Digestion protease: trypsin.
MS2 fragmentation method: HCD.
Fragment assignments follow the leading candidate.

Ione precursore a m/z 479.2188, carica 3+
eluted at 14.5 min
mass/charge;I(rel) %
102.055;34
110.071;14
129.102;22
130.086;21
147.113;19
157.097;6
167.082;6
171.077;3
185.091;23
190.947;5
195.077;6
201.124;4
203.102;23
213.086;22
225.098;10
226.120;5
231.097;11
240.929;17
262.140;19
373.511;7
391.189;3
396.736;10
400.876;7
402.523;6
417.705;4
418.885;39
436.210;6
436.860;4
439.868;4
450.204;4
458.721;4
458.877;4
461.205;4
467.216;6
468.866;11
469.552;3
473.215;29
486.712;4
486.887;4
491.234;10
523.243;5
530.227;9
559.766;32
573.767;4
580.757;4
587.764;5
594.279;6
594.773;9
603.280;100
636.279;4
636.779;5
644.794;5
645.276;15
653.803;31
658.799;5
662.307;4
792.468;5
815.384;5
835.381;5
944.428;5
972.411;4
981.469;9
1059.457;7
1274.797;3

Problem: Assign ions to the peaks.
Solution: 147.113 [y1 +K], 262.140 [y2 +D], 391.189 [y3 +E], 417.705 [y7++], 981.469 [y8 +F], 491.234 [y8++], 559.766 [y9++ +H], 373.511 [y9+++], 603.280 [y10++ +S], 402.523 [y10+++], 653.803 [y11++ +T], 436.210 [y11+++], 231.097 [b2 +[Acetyl]-ST], 458.721 [b8++], 523.243 [b9++ +E], 587.764 [b10++ +E], 645.276 [b11++ +D], 129.102 [y1-H2O], 130.086 [y1-NH3], 594.279 [y10-H2O++], 594.773 [y10-NH3++], 644.794 [y11-H2O++], 213.086 [b2-H2O], 450.204 [b8-NH3++], 636.279 [b11-H2O++], 102.055 [a1], 203.102 [a2], 473.215 [parent-H2O+++], 225.098 [SH internal], 110.071 [immonium H], 636.779 [b11-H2O++ iso1]

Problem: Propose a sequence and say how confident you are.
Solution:
1. [Acetyl]-STSHFRTGEEDK: high